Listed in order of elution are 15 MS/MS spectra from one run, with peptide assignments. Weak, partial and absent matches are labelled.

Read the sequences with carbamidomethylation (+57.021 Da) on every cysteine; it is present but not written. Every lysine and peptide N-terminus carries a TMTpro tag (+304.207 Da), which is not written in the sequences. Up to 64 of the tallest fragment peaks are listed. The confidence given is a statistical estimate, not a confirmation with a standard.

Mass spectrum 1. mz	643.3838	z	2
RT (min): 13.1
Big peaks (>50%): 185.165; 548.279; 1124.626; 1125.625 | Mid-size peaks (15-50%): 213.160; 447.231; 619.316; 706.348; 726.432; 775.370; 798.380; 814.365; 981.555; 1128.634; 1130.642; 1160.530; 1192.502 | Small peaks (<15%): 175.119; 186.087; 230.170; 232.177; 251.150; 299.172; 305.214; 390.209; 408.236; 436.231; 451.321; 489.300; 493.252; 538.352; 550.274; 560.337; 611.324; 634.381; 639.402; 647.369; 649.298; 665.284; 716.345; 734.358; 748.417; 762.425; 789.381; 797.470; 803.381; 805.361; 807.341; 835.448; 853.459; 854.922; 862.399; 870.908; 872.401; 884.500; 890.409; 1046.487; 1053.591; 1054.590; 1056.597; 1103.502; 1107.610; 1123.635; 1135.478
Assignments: y1 = 451.321, y2 = 538.352, y3 = 639.402, y4 = 726.432, y5 = 797.470, y6 = 884.500, b2 = 489.300, b3 = 560.337, b4 = 647.369, b5 = 748.417, b6 = 835.448, parent-18^2 = 634.381, tag ion = 305.214
Candidate peptides:
#1 PSASTSK, very likely, 85%
Precursor mass error: -0.3 ppm
Bonds covered: 6 of 6

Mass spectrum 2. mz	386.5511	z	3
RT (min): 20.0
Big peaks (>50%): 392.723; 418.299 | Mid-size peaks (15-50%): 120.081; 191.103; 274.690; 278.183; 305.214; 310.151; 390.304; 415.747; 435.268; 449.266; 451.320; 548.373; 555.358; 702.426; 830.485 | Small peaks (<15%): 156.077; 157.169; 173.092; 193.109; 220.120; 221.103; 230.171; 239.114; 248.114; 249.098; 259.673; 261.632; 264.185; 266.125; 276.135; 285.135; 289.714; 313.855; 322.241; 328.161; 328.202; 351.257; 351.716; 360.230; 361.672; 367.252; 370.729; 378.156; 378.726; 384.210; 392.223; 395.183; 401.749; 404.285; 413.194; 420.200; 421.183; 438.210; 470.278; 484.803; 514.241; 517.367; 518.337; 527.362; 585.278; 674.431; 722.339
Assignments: y2 = 191.103, y3 = 328.161, b1 = 418.299, b2 = 555.358, b2^2 = 278.183, b3 = 702.426, b3^2 = 351.716, b4 = 830.485, b4^2 = 415.747, y2-18 = 173.092, y3-18 = 310.151, y4-18 = 438.210, y5-18 = 585.278, y6-18 = 722.339, y6-18^2 = 361.672, a1 = 390.304, a2 = 527.362, a3 = 674.431, int(HT-18) = 221.103, int(HT) = 239.114, int(QH) = 266.125, int(FQ) = 276.135, int(HF) = 285.135, int(HFQ) = 413.194, int(FQHT) = 514.241, F immonium = 120.081, tag ion = 305.214
Candidate peptides:
#1 IHFQHTA, very likely, 90%
Precursor mass error: +0.1 ppm
Bonds covered: 5 of 6
Species: Mus musculus
Cleavage: one end was not made by the enzyme

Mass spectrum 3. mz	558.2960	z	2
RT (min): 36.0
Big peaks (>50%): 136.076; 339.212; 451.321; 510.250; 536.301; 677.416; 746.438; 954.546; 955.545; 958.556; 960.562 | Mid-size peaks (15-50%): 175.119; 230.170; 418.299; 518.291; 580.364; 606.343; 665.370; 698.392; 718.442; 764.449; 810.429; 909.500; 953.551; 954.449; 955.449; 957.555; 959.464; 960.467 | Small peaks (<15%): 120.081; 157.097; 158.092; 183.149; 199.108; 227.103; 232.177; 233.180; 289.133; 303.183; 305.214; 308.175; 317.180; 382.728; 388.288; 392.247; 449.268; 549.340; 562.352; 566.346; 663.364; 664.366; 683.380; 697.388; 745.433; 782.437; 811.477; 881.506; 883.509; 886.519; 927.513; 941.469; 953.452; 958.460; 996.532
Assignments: y1 = 175.119, y4 = 510.250, b1 = 392.247, b3 = 606.343, b4 = 663.364, b5 = 810.429, b6 = 941.469, y1-17 = 158.092, y2-17 = 289.133, a5 = 782.437, F immonium = 120.081, tag ion = 305.214
Candidate peptides:
#1 SVDGFMR, likely, 65%

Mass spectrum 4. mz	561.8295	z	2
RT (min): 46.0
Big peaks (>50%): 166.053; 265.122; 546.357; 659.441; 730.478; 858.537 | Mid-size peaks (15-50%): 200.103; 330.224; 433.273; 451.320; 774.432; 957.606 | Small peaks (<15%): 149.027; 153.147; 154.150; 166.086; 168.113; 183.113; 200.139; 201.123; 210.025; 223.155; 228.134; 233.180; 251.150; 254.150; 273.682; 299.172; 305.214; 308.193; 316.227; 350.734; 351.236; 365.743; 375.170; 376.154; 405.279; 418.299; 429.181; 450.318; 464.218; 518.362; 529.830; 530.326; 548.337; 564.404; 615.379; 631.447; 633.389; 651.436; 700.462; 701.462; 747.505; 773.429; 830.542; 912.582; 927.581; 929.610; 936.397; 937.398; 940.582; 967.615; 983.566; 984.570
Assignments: y1 = 166.053, y2 = 265.122, y4 = 464.218, b1 = 433.273, b2 = 546.357, b3 = 659.441, b4 = 730.478, b5 = 858.537, b6 = 957.606, y2-64 = 201.123, y3-18 = 375.170, y3-17 = 376.154, b6-17 = 940.582, a1 = 405.279, a2 = 518.362, a3 = 631.447, a5 = 830.542, a6 = 929.610, parent-64^2 = 529.830, int(AQ) = 200.103, int(QV-28) = 200.139, int(QV) = 228.134, int(AQV) = 299.172, tag ion = 305.214
Candidate peptides:
#1 QLIAQVM[+15.9949], near certain, 99%
Precursor mass error: +0.5 ppm
Bonds covered: 6 of 6
Species: Mus musculus
Cleavage: one end was not made by the enzyme

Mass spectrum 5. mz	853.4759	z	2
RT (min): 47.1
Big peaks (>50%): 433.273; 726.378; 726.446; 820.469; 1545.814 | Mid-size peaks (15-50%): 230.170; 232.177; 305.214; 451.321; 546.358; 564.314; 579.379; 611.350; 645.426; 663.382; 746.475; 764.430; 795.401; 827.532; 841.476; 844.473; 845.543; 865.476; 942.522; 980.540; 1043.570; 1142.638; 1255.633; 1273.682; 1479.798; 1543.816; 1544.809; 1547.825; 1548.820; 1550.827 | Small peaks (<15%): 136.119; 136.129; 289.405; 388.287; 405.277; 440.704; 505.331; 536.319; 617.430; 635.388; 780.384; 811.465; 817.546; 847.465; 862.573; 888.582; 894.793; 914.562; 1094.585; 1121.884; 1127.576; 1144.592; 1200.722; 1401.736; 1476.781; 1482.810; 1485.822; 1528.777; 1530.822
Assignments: y1 = 451.321, y2 = 579.379, y3 = 726.446, y4 = 841.476, y5 = 942.522, y6 = 1043.570, y7 = 1142.638, y8 = 1273.682, b1 = 433.273, b2 = 564.314, b3 = 663.382, b4 = 764.430, b5 = 865.476, b7 = 1127.576, b8 = 1255.633, b5-18 = 847.465, a1 = 405.277, a2 = 536.319, a3 = 635.388, parent-18^2 = 844.473, tag ion = 305.214
Candidate peptides:
#1 QMVTTDFQK, near certain, 99%
Precursor mass error: +0.4 ppm
Bonds covered: 8 of 8
Species: Mus musculus
Cleavage: one end was not made by the enzyme

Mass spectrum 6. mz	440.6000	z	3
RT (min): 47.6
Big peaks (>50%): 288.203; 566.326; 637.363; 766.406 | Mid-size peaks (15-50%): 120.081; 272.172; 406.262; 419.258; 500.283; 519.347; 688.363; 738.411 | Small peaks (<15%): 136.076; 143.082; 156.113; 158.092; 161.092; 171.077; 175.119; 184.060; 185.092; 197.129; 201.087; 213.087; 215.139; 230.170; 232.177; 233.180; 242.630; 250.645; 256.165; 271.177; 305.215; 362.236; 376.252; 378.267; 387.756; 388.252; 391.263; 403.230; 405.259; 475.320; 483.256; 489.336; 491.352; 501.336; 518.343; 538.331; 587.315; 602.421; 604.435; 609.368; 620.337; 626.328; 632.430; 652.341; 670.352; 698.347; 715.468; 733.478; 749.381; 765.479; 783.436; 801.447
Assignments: y1 = 175.119, y2 = 288.203, y3 = 403.230, y4 = 500.283, y4^2 = 250.645, y5 = 587.315, y6 = 688.363, y7 = 801.447, b1 = 406.262, b2 = 519.347, b3 = 632.430, b4 = 733.478, y1-17 = 158.092, y2-17 = 271.177, y4-17 = 483.256, y6-18 = 670.352, y7-18 = 783.436, b2-18 = 501.336, b4-18 = 715.468, a1 = 378.267, a2 = 491.352, a3 = 604.435, tag ion = 305.215
Candidate peptides:
#1 TILTSPDLR, near certain, 99%
Precursor mass error: +0.0 ppm
Bonds covered: 8 of 8
Species: Mus musculus
Cleavage: one end was not made by the enzyme

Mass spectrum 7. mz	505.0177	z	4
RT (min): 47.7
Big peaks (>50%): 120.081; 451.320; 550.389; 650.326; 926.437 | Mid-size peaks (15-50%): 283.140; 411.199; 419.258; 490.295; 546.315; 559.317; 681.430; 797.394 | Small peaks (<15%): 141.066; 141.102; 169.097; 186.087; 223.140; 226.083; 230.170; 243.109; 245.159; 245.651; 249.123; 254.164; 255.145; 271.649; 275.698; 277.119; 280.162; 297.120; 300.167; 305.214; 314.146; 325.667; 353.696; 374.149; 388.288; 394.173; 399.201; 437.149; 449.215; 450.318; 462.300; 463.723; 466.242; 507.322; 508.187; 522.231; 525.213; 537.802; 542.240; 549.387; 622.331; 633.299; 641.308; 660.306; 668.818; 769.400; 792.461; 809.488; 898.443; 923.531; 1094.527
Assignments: y1 = 451.320, y2 = 550.389, y2^2 = 275.698, y3 = 681.430, y4 = 809.488, y5 = 923.531, y7^2 = 546.315, b1 = 419.258, b2 = 490.295, b3 = 650.326, b4 = 797.394, b5 = 926.437, b7 = 1094.527, y4-17 = 792.461, y7-17^2 = 537.802, b3-17 = 633.299, a2 = 462.300, a3 = 622.331, a4 = 769.400, a5 = 898.443, int(PA-28) = 141.102, int(PA) = 169.097, int(AN) = 186.087, int(NQ) = 243.109, int(FE-28) = 249.123, int(FE) = 277.119, int(PAN) = 283.140, int(ANQ) = 314.146, int(NQM) = 374.149, int(PANQ) = 411.199, int(CFE) = 437.149, int(ACFE) = 508.187, int(PANQM) = 542.240, int(PANQMV) = 641.308, F immonium = 120.081, tag ion = 305.214
Candidate peptides:
#1 NACFEPANQMVK, near certain, 99%
Precursor mass error: -0.1 ppm
Bonds covered: 10 of 11
Cleavage: one end was not made by the enzyme

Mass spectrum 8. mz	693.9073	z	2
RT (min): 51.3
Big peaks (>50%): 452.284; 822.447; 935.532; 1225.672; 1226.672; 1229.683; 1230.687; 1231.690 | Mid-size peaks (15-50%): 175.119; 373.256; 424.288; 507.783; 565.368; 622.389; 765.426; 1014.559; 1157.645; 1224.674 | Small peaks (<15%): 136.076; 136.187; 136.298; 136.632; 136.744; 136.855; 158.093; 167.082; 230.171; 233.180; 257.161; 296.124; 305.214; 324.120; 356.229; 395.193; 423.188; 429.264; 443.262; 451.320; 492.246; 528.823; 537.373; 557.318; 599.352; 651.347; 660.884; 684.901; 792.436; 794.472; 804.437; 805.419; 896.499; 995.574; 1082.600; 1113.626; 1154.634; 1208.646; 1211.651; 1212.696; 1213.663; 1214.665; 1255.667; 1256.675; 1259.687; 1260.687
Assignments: y1 = 175.119, y3 = 373.256, y5 = 599.352, y7 = 765.426, y8 = 822.447, y9 = 935.532, b1 = 452.284, b2 = 565.368, b3 = 622.389, b7 = 1014.559, b8 = 1113.626, b9 = 1212.696, y1-17 = 158.093, y2-17 = 257.161, y3-17 = 356.229, y6-17 = 651.347, y8-18 = 804.437, y8-17 = 805.419, a1 = 424.288, a2 = 537.373, parent-18^2 = 684.901, int(S[-18.0106]PE) = 296.124, int(S[-18.0106]PEV) = 395.193, int(PS[-18.0106]PEV) = 492.246, tag ion = 305.214
Candidate peptides:
#1 FIGPS[-18.0106]PEVVR, very likely, 90%
Precursor mass error: +0.6 ppm
Bonds covered: 7 of 9

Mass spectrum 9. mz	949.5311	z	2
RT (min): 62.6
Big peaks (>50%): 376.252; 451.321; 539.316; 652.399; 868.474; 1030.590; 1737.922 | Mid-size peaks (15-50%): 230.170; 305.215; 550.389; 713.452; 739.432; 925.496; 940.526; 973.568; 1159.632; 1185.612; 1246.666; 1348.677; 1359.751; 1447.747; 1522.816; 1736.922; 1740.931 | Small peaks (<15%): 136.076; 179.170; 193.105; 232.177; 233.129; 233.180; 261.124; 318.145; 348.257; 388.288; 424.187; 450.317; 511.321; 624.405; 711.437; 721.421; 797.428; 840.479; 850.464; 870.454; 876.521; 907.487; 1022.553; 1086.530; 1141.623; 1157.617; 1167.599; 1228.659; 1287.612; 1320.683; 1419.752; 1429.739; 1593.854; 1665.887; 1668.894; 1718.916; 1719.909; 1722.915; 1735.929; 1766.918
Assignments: y1 = 451.321, y2 = 550.389, y3 = 713.452, y4 = 876.521, y5 = 973.568, y6 = 1030.590, y7 = 1159.632, y8 = 1246.666, y9 = 1359.751, y10 = 1522.816, b1 = 376.252, b2 = 539.316, b3 = 652.399, b4 = 739.432, b5 = 868.474, b6 = 925.496, b7 = 1022.553, b8 = 1185.612, b9 = 1348.677, b10 = 1447.747, y7-18 = 1141.623, y8-18 = 1228.659, b4-18 = 721.421, b5-18 = 850.464, b6-18 = 907.487, b8-18 = 1167.599, b10-18 = 1429.739, a1 = 348.257, a2 = 511.321, a3 = 624.405, a4 = 711.437, a5 = 840.479, a8 = 1157.617, a9 = 1320.683, a10 = 1419.752, parent-18^2 = 940.526, int(PY-28) = 233.129, int(PY) = 261.124, int(GPY) = 318.145, int(PYY) = 424.187, Y immonium = 136.076, tag ion = 305.215
Candidate peptides:
#1 AYLSEGPYYVK, near certain, 99%
Precursor mass error: -0.3 ppm
Bonds covered: 10 of 10
Species: Mus musculus

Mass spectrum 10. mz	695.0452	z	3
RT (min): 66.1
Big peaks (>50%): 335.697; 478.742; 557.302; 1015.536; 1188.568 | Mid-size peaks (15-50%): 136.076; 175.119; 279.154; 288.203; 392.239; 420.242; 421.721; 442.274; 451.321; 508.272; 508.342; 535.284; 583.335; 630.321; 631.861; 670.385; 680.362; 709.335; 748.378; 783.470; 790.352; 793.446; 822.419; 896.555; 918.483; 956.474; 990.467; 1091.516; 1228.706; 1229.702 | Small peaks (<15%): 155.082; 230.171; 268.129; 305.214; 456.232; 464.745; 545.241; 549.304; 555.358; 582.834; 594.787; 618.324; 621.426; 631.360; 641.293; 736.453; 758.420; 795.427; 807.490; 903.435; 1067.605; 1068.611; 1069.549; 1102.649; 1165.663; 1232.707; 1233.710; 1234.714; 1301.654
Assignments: y1 = 451.321, y2 = 508.342, y3 = 621.426, y4 = 736.453, y5 = 807.490, y7 = 1067.605, y8^2 = 582.834, y9^2 = 631.360, b2 = 549.304, b3 = 709.335, b4 = 822.419, b4-64 = 758.420, Y immonium = 136.076, tag ion = 305.214, y8^2 iso1 = 583.335, y7 iso1 = 1068.611
Candidate peptides:
#1 PM[+15.9949]CIPPPYADLGK, very likely, 95%
Precursor mass error: -0.1 ppm
Bonds covered: 10 of 12
Species: Mus musculus

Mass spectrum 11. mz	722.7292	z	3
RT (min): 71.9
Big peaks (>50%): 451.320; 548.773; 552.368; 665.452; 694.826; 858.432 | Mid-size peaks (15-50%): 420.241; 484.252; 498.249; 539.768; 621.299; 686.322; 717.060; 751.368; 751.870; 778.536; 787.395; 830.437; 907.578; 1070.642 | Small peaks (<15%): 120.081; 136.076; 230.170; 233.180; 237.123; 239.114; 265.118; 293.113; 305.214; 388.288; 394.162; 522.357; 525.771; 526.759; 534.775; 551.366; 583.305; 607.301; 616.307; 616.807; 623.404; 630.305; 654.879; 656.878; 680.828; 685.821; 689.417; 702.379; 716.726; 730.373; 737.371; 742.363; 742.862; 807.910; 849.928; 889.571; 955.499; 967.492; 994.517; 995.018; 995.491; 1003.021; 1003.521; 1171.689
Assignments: y1 = 451.320, y2 = 552.368, y3 = 665.452, y4 = 778.536, y5 = 907.578, y6 = 1070.642, y7 = 1171.689, y8^2 = 654.879, b1 = 420.241, b2 = 583.305, b3 = 730.373, b4 = 787.395, b5 = 858.432, b6 = 995.491, b6^2 = 498.249, b7^2 = 548.773, b8^2 = 630.305, b9^2 = 694.826, b10^2 = 751.368, b11^2 = 807.910, y5-18 = 889.571, b7-18^2 = 539.768, b8-18^2 = 621.299, b9-18^2 = 685.821, b10-18^2 = 742.363, a3 = 702.379, a5 = 830.437, a6 = 967.492, parent-18^3 = 716.726, parent-17^3 = 717.060, int(TY-28) = 237.123, int(HT) = 239.114, int(TY) = 265.118, int(YE) = 293.113, int(TYE) = 394.162, F immonium = 120.081, Y immonium = 136.076, tag ion = 305.214, b9-18^2 iso1 = 686.322, b10-18^2 iso1 = 742.862, b10^2 iso1 = 751.870
Candidate peptides:
#1 DYFGAHTYELLTK, near certain, 99%
Precursor mass error: +0.2 ppm
Bonds covered: 12 of 12
Species: Mus musculus

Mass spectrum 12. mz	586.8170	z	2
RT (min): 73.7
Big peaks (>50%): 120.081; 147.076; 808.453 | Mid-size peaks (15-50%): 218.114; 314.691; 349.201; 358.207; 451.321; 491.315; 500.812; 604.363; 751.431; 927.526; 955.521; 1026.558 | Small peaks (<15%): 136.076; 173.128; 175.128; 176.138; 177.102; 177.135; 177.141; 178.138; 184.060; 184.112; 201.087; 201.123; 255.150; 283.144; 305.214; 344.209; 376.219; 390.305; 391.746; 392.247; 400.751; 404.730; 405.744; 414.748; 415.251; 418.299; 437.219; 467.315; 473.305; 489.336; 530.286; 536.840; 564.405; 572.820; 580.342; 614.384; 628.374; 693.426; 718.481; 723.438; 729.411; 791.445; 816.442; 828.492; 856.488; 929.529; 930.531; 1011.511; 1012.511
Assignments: y1 = 147.076, y2 = 218.114, b1 = 418.299, b2 = 489.336, b3 = 604.363, b4 = 751.431, b5 = 808.453, b6 = 955.521, b7 = 1026.558, y2-17 = 201.087, a1 = 390.305, a4 = 723.438, a6 = 927.526, F immonium = 120.081, tag ion = 305.214
Candidate peptides:
#1 LADFGFAQ, near certain, 99%
Precursor mass error: -0.3 ppm
Bonds covered: 7 of 7
Species: Mus musculus
Cleavage: one end was not made by the enzyme

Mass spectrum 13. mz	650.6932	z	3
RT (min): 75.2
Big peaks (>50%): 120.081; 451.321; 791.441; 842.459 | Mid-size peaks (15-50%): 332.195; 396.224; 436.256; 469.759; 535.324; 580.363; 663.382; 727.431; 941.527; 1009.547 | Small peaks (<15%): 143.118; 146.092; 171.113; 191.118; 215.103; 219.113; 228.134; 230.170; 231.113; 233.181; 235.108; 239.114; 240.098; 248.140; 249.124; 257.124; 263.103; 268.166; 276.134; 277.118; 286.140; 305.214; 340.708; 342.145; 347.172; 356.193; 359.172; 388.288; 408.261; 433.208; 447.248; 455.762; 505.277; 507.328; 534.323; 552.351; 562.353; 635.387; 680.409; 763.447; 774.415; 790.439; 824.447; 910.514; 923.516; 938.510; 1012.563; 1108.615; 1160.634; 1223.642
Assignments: y1 = 451.321, y2 = 580.363, y3 = 727.431, y4 = 842.459, y5 = 941.527, y6 = 1012.563, b1 = 436.256, b2 = 535.324, b3 = 663.382, b4 = 791.441, b5 = 938.510, b6 = 1009.547, b7 = 1108.615, b8 = 1223.642, y2-18 = 562.353, y4-18 = 824.447, y5-18 = 923.516, b4-17 = 774.415, a1 = 408.261, a2 = 507.328, a3 = 635.387, a4 = 763.447, a5 = 910.514, int(AV-28) = 143.118, int(AV) = 171.113, int(FA-28) = 191.118, int(VD) = 215.103, int(FA) = 219.113, int(VQ) = 228.134, int(DF-28) = 235.108, int(QF-28) = 248.140, int(FE-28) = 249.124, int(QQ) = 257.124, int(DF) = 263.103, int(QF) = 276.134, int(FE) = 277.118, int(AVD) = 286.140, int(QFA) = 347.172, int(VQQ) = 356.193, int(FAVD) = 433.208, F immonium = 120.081, tag ion = 305.214
Candidate peptides:
#1 MVQQFAVDFEK, near certain, 99%
Precursor mass error: +0.0 ppm
Bonds covered: 10 of 10
Cleavage: one end was not made by the enzyme

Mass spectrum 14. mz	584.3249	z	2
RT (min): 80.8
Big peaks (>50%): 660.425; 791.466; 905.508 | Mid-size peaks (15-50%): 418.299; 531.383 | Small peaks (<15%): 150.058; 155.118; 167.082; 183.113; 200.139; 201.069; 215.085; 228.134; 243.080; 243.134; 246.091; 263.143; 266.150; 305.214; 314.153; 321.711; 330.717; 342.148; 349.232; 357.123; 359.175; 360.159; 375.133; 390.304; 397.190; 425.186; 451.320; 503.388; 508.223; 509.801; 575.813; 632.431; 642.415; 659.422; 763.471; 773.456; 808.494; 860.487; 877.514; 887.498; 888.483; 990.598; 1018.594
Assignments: y1 = 150.058, y2 = 263.143, y4 = 508.223, b1 = 418.299, b2 = 531.383, b3 = 660.425, b4 = 791.466, b5 = 905.508, b6 = 1018.594, y3-18 = 359.175, y3-17 = 360.159, b3-18 = 642.415, b4-18 = 773.456, b5-18 = 887.498, b5-17 = 888.483, a1 = 390.304, a2 = 503.388, a3 = 632.431, a4 = 763.471, a5 = 877.514, a6 = 990.598, parent-17^2 = 575.813, int(NL-28) = 200.139, int(NL) = 228.134, int(LE) = 243.134, int(MN) = 246.091, int(EMN-18) = 357.123, int(EMN) = 375.133, tag ion = 305.214
Candidate peptides:
#1 LLEMNLM, near certain, 99%
Precursor mass error: -1.0 ppm
Bonds covered: 6 of 6
Cleavage: one end was not made by the enzyme

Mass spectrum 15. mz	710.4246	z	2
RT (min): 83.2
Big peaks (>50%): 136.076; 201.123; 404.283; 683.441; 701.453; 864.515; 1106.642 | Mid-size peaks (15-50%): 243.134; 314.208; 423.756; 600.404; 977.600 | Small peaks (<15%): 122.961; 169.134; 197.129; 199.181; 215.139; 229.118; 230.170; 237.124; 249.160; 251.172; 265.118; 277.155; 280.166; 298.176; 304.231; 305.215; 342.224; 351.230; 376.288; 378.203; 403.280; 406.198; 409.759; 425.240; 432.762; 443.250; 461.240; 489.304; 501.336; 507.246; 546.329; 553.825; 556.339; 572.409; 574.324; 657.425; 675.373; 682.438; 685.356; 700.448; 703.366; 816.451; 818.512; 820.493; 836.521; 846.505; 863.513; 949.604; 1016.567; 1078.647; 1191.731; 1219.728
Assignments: y2 = 201.123, y3 = 314.208, y4 = 443.250, y5 = 556.339, y9 = 1016.567, b1 = 404.283, b2 = 501.336, b3 = 600.404, b4 = 701.453, b5 = 864.515, b6 = 977.600, b7 = 1106.642, b8 = 1219.728, y4-18 = 425.240, b4-18 = 683.441, b5-18 = 846.505, a1 = 376.288, a3 = 572.409, a5 = 836.521, a6 = 949.604, a7 = 1078.647, a8 = 1191.731, int(PV-28) = 169.134, int(PV) = 197.129, int(LE-28) = 215.139, int(TY-28) = 237.124, int(LE) = 243.134, int(YL-28) = 249.160, int(TY) = 265.118, int(YL) = 277.155, int(PVT-18) = 280.166, int(PVT) = 298.176, int(TYL) = 378.203, int(YLE) = 406.198, int(PVTY) = 461.240, int(TYLE) = 507.246, int(PVTYL) = 574.324, int(PVTYLE) = 703.366, Y immonium = 136.076, tag ion = 305.215
Candidate peptides:
#1 VPVTYLELLS[-18.0106], very likely, 90%
Precursor mass error: +0.1 ppm
Bonds covered: 8 of 9
Species: Mus musculus

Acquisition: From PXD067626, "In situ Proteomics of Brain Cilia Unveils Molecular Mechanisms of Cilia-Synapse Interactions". In terms of species, the sample is from Mus musculus. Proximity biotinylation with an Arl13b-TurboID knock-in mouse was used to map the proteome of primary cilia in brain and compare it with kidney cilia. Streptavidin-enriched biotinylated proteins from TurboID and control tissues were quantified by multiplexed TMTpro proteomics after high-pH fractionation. Streptavidin bead enrichment of biotinylated proteins, on-bead trypsin digestion, TMTpro labelling, pooling, high-pH reversed-phase fractionation (6 or 12 fractions); nanoLC on Accucore C18 with FAIMS on Orbitrap Exploris 480 or Ascend, HCD MS2. The digesting enzyme was trypsin. Note that fragmentation was by HCD.